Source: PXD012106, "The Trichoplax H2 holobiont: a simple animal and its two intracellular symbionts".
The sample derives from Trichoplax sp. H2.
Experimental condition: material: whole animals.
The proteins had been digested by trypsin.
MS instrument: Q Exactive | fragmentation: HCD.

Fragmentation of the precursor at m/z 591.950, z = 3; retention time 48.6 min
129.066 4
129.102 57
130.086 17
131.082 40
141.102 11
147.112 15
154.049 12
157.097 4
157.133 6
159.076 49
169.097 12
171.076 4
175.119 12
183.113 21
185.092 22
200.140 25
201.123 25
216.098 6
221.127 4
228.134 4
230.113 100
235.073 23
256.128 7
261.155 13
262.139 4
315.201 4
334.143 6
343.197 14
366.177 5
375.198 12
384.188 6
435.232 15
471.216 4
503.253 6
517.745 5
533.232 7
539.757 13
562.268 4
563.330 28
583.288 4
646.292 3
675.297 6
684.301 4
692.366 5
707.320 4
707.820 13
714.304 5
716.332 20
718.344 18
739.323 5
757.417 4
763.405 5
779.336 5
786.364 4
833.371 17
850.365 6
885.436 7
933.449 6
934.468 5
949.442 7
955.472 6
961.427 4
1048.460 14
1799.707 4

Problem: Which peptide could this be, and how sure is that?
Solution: SAALPASQSQDSQQNNK [0.99]

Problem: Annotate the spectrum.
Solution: 230.113 is b3 | 129.102 is y1-H2O | 159.076 is b2 | 131.082 is y2++ | 716.332 is y13++ | 718.344 is y6 | 130.086 is y1-NH3 | 833.371 is y7 | 147.112 is y1 | 1048.460 is y9 | 343.197 is b4 | 261.155 is y2 | 707.820 is y13-NH3++ | 169.097 is int PA | 375.198 is y3 | 141.102 is int PA-CO | 256.128 is int PAS | 503.253 is y4 | 384.188 is int PASQ | 216.098 is int SQ | 961.427 is y8 | 471.216 is int PASQS | 315.201 is a4 | 707.320 is y13-H2O++

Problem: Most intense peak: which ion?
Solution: m/z: 230.113 | Ion: b3 | Description: the first 3 residues (SAA), charge 1+